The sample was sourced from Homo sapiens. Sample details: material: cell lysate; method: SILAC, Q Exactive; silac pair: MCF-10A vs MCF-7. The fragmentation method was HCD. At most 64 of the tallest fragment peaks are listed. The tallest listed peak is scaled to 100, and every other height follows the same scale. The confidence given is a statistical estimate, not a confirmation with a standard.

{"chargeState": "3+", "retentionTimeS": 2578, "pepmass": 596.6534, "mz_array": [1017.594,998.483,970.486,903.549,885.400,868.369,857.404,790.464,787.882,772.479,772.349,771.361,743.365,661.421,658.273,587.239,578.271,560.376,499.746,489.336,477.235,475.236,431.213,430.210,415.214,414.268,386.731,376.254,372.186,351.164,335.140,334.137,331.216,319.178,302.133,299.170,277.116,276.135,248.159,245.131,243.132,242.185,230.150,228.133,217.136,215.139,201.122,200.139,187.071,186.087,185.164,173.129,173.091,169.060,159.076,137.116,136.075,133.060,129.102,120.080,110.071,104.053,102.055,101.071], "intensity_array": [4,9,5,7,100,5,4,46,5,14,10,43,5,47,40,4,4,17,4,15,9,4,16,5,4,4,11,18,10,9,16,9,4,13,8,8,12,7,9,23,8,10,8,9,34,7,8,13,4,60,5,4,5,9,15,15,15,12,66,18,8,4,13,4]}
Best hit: DAERDALNIETAIKTK
Estimated confidence: near certain, 99%
Close rivals: none close
Modified residues: none
Formula: C75H130N22O28
Calculated mass: 1786.9425 Da
Explained intensity: 62%
Observed mass: 1786.938 Da
Fragment matches: 102.055 = E immonium | 129.102 = y1-H2O | 159.076 = a2 | 169.060 = b2-H2O | 173.091 = TA internal | 187.071 = b2 | 200.139 = LN-CO internal | 215.139 = IE-CO internal | 228.133 = LN internal | 230.150 = y2-H2O | 242.185 = IK internal | 243.132 = IE internal | 248.159 = y2 | 299.170 = ALN internal | 302.133 = ETA internal | 331.216 = y6++ | 376.254 = y3 | 386.731 = y7-H2O++ | 414.268 = TAIK internal | 415.214 = IETA internal | 489.336 = y4 | 499.746 = b9++ | 560.376 = y5 | 587.239 = b5 | 658.273 = b6 | 661.421 = y6 | 743.365 = a7 | 771.361 = b7 | 790.464 = y7 | 857.404 = a8 | 868.369 = b8-NH3 | 885.400 = b8 | 903.549 = y8 | 970.486 = a9 | 998.483 = b9 | 1017.594 = y9